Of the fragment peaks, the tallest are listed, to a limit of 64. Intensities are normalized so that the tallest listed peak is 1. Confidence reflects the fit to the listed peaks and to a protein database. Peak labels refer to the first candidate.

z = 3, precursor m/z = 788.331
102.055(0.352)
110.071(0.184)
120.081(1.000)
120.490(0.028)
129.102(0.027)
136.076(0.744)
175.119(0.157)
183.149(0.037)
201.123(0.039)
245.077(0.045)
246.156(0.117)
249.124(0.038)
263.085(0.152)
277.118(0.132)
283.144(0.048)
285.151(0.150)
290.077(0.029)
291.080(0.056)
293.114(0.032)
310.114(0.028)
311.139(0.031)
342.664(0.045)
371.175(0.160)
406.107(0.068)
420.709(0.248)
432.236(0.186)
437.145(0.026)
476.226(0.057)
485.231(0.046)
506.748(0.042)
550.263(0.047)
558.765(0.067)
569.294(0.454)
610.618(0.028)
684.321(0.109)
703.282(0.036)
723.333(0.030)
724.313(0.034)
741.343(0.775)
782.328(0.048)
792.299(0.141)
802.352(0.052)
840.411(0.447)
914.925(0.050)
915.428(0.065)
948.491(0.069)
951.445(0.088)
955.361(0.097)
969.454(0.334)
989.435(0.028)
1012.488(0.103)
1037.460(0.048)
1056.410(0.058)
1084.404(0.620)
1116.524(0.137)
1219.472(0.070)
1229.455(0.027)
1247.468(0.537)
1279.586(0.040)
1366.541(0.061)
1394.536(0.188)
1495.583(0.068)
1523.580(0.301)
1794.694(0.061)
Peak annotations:
* 175.119 = y1 +R
* 246.156 = y2 +A
* 432.236 = y3 +W
* 569.294 = y4 +H
* 285.151 = y4++
* 684.321 = y5 +D
* 342.664 = y5++
* 741.343 = y6 +G
* 371.175 = y6++
* 840.411 = y7 +V
* 420.709 = y7++
* 969.454 = y8 +E
* 485.231 = y8++
* 1116.524 = y9 +F
* 558.765 = y9++
* 1279.586 = y10 +Y
* 914.925 = y14++
* 291.080 = b2 +C(pyrocam)F
* 406.107 = b3 +D
* 792.299 = b6 +ETR
* 955.361 = b7 +Y
* 1084.404 = b8 +E
* 1247.468 = b9 +Y
* 1394.536 = b10 +F
* 1523.580 = b11 +E
* 1794.694 = b14 +VGD
* 723.333 = y6-H2O
* 724.313 = y6-NH3
* 951.445 = y8-H2O
* 476.226 = y8-H2O++
* 1229.455 = b9-H2O
* 263.085 = a2
* 1056.410 = a8
* 1219.472 = a9
* 1366.541 = a10
* 1495.583 = a11
* 782.328 = parent-H2O+++
* 245.077 = int DE
* 249.124 = int FE-CO
* 277.118 = int FE
* 283.144 = int YF-CO
* 293.114 = int YE
* 310.114 = int GDH
* 311.139 = int YF
* 550.263 = int ETRY
* 102.055 = imm E
* 110.071 = imm H
* 120.081 = imm F
* 136.076 = imm Y
* 915.428 = y14++ 13C
Peptide call: C(pyrocam)FDETRYEYFEVGDHWAR (75%) or anything else (25%)
Measured neutral mass: 2361.971 Da

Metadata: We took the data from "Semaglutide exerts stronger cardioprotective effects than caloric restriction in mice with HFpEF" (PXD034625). Sample organism: Mus musculus. The sample: material: blood plasma. The digestion used trypsin. Fragmentation was carried out by HCD.